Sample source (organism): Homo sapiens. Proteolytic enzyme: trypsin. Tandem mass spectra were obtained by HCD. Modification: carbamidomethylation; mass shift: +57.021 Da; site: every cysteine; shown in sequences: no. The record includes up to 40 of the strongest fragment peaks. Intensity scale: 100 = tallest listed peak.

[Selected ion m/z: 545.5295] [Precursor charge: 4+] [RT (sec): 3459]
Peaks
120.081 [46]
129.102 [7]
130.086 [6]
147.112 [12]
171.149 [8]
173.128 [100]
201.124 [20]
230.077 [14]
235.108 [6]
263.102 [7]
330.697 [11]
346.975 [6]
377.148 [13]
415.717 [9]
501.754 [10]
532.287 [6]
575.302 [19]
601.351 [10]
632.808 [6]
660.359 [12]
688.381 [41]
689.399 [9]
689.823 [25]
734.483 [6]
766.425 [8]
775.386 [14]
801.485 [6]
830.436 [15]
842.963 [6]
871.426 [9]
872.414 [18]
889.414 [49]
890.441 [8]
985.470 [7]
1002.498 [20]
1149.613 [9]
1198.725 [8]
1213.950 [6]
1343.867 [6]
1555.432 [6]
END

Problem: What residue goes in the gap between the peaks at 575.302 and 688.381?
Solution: The residue mass of leucine or isoleucine (L/I) is 113.084, which matches the gap of 113.079.

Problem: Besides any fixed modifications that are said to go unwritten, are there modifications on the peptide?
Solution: Yes, report oxidation on M5.

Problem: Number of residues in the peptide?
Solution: Its length is 18 residues.

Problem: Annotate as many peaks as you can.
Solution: imm(F) = 120.081; y1-H2O = 129.102; y1-NH3 = 130.086; y1 = 147.112; a2 = 173.128; b2 = 201.124; int(ND) = 230.077; int(DF-CO) = 235.108; int(DF) = 263.102; int(NDF) = 377.148; y8++ = 501.754; y4 = 532.287; b5 = 575.302; y10++ = 632.808; b6 = 688.381; y11++ = 689.823; y7 = 889.414; y8-NH3 = 985.470; y8 = 1002.498

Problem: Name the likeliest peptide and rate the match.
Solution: SLARM[+15.9949]LLNDFLNDQNRDK
How sure: firm
Other contenders: nothing close

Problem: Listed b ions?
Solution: b2, b5 and b6.

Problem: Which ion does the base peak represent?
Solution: m/z 173.128 is labelled a2, which refers to the first 2 residues (SL), charge 1+, minus CO.

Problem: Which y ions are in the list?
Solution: y1, y4, y7, y8, y10 and y11.